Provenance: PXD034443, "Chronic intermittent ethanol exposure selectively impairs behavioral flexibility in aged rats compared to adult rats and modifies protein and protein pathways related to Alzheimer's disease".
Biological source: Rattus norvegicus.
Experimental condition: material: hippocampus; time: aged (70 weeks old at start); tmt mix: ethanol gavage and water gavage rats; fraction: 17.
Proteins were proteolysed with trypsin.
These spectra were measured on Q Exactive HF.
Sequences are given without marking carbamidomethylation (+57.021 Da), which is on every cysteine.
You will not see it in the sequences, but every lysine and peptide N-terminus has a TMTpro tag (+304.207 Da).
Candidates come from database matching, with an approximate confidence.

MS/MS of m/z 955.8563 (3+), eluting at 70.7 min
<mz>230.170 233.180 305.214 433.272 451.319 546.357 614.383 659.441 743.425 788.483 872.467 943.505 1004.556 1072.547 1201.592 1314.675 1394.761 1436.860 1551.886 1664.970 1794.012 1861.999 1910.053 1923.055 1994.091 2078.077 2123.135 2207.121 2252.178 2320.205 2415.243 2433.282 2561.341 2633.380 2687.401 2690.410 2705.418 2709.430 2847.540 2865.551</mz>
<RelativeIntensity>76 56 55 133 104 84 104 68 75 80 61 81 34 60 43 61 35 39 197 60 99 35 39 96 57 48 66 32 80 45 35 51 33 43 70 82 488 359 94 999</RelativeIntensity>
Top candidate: QILESEKDLEEAEEYK
Match confidence: 99%
Not ruled out: nothing close
Precursor mass error: -0.2 ppm
Intensity explained: 68%
Bond coverage: 14 of 15
Residues whose order the peaks leave open: S5-E6
Identified fragments:
- 305.214: whole tag
- 433.272: b1
- 451.319: y1
- 546.357: b2
- 614.383: y2
- 659.441: b3
- 743.425: y3
- 788.483: b4
- 872.467: y4
- 943.505: y5
- 1004.556: b6
- 1072.547: y6
- 1201.592: y7
- 1314.675: y8
- 1436.860: b7
- 1551.886: b8
- 1664.970: b9
- 1794.012: b10
- 1861.999: y10
- 1923.055: b11
- 1994.091: b12
- 2078.077: y12
- 2123.135: b13
- 2207.121: y13
- 2252.178: b14
- 2320.205: y14
- 2415.243: b15
- 2433.282: y15
- 2865.551: parent